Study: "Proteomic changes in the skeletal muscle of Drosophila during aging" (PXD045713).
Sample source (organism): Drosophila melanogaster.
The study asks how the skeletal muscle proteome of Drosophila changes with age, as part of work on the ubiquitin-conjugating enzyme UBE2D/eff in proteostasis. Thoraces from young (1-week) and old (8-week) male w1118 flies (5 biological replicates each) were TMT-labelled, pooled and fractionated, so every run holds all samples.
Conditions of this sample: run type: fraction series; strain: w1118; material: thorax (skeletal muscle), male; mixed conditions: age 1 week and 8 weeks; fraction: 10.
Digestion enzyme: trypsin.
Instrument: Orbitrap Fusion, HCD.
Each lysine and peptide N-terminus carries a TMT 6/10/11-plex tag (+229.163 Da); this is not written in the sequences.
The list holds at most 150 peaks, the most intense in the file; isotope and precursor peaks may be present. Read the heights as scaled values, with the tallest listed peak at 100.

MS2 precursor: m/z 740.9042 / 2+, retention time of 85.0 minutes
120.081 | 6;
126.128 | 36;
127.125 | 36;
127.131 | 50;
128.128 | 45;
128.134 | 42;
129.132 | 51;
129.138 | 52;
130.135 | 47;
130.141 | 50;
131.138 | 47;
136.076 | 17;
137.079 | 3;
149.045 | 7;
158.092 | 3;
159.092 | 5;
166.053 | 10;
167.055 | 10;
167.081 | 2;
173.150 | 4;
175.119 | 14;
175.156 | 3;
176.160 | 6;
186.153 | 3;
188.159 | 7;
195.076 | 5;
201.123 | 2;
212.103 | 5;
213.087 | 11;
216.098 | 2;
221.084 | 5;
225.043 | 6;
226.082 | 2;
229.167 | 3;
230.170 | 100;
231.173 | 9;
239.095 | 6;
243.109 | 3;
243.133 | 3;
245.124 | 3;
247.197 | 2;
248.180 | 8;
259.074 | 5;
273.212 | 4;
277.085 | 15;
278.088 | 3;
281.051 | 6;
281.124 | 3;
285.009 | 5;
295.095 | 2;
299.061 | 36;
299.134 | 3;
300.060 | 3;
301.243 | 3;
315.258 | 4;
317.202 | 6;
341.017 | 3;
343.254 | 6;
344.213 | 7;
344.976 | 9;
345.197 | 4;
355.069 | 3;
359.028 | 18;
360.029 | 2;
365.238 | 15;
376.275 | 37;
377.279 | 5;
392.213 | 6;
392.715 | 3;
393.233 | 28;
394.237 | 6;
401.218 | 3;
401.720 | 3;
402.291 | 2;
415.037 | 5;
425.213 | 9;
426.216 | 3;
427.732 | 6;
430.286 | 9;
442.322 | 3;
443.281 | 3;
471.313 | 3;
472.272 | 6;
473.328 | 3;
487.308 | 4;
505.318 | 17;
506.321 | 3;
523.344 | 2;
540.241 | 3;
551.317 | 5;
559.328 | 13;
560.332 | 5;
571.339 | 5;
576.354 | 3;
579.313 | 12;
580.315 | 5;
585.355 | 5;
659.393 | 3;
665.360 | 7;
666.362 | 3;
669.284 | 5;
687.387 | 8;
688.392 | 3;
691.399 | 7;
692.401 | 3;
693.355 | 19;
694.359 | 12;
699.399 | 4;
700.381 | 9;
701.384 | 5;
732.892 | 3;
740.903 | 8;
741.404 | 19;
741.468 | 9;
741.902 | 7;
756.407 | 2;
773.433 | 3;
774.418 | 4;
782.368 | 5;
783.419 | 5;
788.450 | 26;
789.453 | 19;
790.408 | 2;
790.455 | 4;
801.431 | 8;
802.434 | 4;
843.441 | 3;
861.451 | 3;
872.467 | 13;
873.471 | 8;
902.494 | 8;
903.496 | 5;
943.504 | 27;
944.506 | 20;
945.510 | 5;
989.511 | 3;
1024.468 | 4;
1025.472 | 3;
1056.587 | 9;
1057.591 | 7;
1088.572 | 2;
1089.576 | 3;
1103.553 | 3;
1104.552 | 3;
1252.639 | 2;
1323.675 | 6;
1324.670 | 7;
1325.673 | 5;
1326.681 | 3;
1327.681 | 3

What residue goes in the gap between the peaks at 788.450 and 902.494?
The spacing of 114.044 matches asparagine (N), whose residue mass is 114.043.

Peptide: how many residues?
7 residues in total.

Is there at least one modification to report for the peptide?
No, there is none to report.

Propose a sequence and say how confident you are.
YWNPWEK (high)

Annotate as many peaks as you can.
126.128,reporter ion
127.125,reporter ion
127.131,reporter ion
128.128,reporter ion
128.134,reporter ion
129.132,reporter ion
129.138,reporter ion
130.135,reporter ion
130.141,reporter ion
131.138,reporter ion
136.076,immonium Y
137.079,immonium Y isotope
159.092,immonium W
230.170,tag ion
231.173,tag ion isotope
365.238,a1+
376.275,y1+
377.279,y1+ isotope
393.233,b1+
394.237,b1+ isotope
487.308,y2-H2O+
505.318,y2+
506.321,y2+ isotope
551.317,a2+
579.313,b2+
580.315,b2+ isotope
665.360,a3+
666.362,a3+ isotope
691.399,y3+
692.401,y3+ isotope
693.355,b3+
694.359,b3+ isotope
740.903,prec++
788.450,y4+
789.453,y4+ isotope
790.408,b4+
790.455,y4+ 2nd isotope
902.494,y5+
903.496,y5+ isotope
1088.572,y6+
1089.576,y6+ isotope

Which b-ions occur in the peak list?
b1, b2, b3 and b4.

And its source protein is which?
UPF0729 protein CG18508 (CG18508, O97172), residues 27 to 33 (not unique: other genes encoding it, 1).

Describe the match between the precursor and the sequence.
m/z (calc) = 740.9031; error = +1.5 ppm.

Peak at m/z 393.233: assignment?
The ion observed at m/z 393.233 is b1+. It represents the first residue (Y), charge 1+.